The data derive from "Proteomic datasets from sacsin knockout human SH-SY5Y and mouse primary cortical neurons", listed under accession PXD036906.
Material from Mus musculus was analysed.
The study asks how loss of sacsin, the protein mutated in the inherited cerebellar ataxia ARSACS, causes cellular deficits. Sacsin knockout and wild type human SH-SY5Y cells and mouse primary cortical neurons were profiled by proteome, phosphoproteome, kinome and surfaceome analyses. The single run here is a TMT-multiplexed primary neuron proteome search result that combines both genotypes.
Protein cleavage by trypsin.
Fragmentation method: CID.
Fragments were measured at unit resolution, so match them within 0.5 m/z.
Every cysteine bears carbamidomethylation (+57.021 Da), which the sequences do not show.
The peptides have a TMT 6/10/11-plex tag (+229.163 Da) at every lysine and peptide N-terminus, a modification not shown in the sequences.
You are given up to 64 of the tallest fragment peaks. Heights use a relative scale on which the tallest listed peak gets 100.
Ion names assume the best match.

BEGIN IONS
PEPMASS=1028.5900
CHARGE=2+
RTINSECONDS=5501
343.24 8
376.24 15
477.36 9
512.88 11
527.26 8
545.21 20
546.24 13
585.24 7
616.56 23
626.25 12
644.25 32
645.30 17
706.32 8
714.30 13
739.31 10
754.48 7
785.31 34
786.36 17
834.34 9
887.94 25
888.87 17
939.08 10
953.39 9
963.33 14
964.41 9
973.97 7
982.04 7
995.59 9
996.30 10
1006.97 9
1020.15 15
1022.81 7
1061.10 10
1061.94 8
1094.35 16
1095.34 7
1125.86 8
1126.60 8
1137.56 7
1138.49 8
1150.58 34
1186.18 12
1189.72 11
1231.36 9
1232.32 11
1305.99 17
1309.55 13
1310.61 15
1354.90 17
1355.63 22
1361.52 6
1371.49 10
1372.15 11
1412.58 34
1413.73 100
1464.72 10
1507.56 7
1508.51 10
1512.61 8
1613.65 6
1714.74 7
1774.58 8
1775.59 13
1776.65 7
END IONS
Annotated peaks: 376.24 (y1 +K), 739.31 (y4 +YLS), 1412.58 (y10), 343.24 (b1 +L), 545.21 (b3 +TT), 644.25 (b4 +V), 527.26 (b3-H2O), 626.25 (b4-H2O), 953.39 (b7-NH3), 645.30 (b4 isotope)
Top hit: LTTVPTQAFEYLSK
ID confidence: 90%
Molecular formula: C90[13C]8H156N18[15N]2O27
Calculated monoisotopic mass: 2055.1658 Da
Matched intensity: 19%
Bond coverage: 5 of 13
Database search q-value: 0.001
Organism: Mus musculus
Neutral mass: 2055.165 Da